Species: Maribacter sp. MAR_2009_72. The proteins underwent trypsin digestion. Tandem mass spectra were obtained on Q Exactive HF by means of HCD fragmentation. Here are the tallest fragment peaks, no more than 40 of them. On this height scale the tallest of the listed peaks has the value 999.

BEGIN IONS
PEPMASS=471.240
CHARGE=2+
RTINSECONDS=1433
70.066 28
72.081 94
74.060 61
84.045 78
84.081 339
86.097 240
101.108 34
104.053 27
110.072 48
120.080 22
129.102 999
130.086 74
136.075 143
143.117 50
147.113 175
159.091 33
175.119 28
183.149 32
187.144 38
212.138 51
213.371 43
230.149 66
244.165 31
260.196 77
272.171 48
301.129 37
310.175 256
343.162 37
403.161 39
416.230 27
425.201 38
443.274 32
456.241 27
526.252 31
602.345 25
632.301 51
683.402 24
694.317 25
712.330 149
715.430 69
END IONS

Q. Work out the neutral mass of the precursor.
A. From (m/z − 1.00728) × 2 we get 940.465 Da.

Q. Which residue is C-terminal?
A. The residue is lysine (K).

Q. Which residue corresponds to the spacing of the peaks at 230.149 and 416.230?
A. A gap of 186.081 fits tryptophan (W), residue mass 186.079.

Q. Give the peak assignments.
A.
- 74.060: a_1
- 84.081: imm(K-NH3)
- 101.108: imm(K)
- 129.102: y_1-H2O
- 130.086: y_1-NH3
- 136.075: imm(Y)
- 147.113: y_1
- 159.091: imm(W)
- 212.138: b_2-H2O
- 230.149: b_2
- 310.175: y_2
- 403.161: internal WTD
- 416.230: b_3
- 425.201: y_3
- 526.252: y_4
- 632.301: b_5
- 694.317: y_5-H2O
- 712.330: y_5

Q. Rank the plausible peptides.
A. TKWTDYK (very high)

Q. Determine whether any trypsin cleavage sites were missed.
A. 1 in total, after K2.